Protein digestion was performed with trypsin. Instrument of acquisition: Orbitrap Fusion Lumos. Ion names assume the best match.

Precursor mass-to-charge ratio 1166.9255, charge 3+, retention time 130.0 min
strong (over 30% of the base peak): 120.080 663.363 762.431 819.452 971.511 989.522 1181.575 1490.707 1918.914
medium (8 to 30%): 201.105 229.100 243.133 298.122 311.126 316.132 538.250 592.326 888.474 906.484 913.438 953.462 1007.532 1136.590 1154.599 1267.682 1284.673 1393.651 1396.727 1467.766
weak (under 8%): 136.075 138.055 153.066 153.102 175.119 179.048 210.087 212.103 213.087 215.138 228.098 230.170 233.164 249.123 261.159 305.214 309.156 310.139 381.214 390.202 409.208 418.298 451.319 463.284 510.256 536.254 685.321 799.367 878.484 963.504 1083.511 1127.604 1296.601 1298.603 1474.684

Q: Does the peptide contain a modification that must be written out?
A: Yes. Modification list: a TMTpro tag on the N-terminus and carbamidomethylation on C29.

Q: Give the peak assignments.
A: b5 = 762.431, y12 = 1490.707, b4 = 663.363, b8-H2O = 989.522, b6 = 819.452, y9 = 1181.575, y16 = 1918.914, Imm-F = 120.080, b9-H2O = 1136.590, b3 = 592.326, y7 = 953.462, b7-H2O = 888.474, internal-PMS-H2O = 298.122, b8 = 1007.532, b9 = 1154.599, internal-PMS = 316.132, b7 = 906.484, y11 = 1393.651, b12 = 1467.766, b10 = 1267.682, b11 = 1396.727, internal-LE = 243.133, internal-PM-CO = 201.105, internal-PPDVE = 538.250, internal-PM = 229.100, internal-FL-CO = 233.164, internal-PD = 213.087, internal-PPD = 310.139, tag ion = 305.214, b2 = 463.284, y10 = 1296.601, a7 = 878.484, internal-FL = 261.159, internal-PPDV = 409.208, y4 = 536.254, y1 = 179.048, internal-PPDVEF = 685.321, internal-FLE = 390.202, internal-LE-CO = 215.138, internal-TF = 249.123

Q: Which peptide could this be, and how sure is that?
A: (+304.21)-GTEAVGSTFLEAIPMSLPPDVEFNRPFLC(+57.02) (firm, 99%)

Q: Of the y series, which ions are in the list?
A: y1, y4, y7, y9, y10, y11, y12 and y16.